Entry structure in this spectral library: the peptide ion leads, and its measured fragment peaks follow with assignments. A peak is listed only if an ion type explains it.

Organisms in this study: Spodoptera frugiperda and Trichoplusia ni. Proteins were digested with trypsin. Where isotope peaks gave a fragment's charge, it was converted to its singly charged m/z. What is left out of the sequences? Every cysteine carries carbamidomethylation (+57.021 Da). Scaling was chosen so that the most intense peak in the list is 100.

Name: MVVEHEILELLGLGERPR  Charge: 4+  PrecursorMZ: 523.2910
110.072 42.3 (imm H);
171.149 11.0 (int. VV-CO);
175.119 13.1 (y1);
199.144 4.2 (int. VV);
199.181 11.2 (int. IL-CO);
201.123 10.6 (int. VE-CO);
203.121 77.1 (a2);
214.640 6.5 (y3^2);
215.140 14.4 (int. EI-CO);
227.175 9.8 (int. IL);
229.118 4.9 (int. VE);
231.116 15.5 (b2);
239.114 6.6 (int. EH-CO);
243.134 18.3 (int. EI);
249.098 14.4 (int. EH-H2O);
267.109 27.9 (int. EH);
272.171 11.8 (y2);
356.219 8.1 (int. EIL);
363.168 4.6 (b6^2);
364.214 4.3 (y6^2);
366.177 13.6 (int. VEH);
378.142 6.6 (int. EHE-H2O);
396.149 9.8 (int. EHE);
428.271 6.3 (y3);
495.219 9.9 (int. VEHE);
561.324 5.2 (y10-H2O^2);
597.313 10.9 (b10^2);
614.333 5.9 (y5);
620.680 4.7 (y16^3);
725.328 10.3 (b6);
767.417 21.9 (b14^2);
784.442 37.1 (y7);
838.414 4.9 (b7);
897.528 34.7 (y8);
1010.609 39.7 (y9);
1139.651 35.2 (y10);
1252.737 59.7 (y11);
1365.820 64.8 (y12);
1476.861 8.6 (y13-H2O);
1494.861 75.4 (y13);
1631.923 100.0 (y14);
1742.955 18.3 (y15-H2O);
1760.968 21.6 (y15)
Reliability: near certain

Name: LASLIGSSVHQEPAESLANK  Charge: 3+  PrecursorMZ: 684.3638
110.072 56.0 (imm H);
129.102 100.0 (y1-H2O);
130.087 22.2 (y1-NH3);
147.113 48.2 (y1);
157.134 62.4 (a2);
185.129 59.5 (b2);
244.166 57.6 (a3);
254.150 58.8 (b3-H2O);
261.156 38.7 (y2);
272.160 47.6 (b3);
332.193 22.8 (y3);
367.234 20.0 (b4-H2O);
532.312 16.2 (y5);
829.443 34.0 (y8);
1069.519 15.1 (y10-NH3);
1223.597 45.3 (y11);
1553.754 39.9 (y15);
1666.841 28.2 (y16)
Reliability: near certain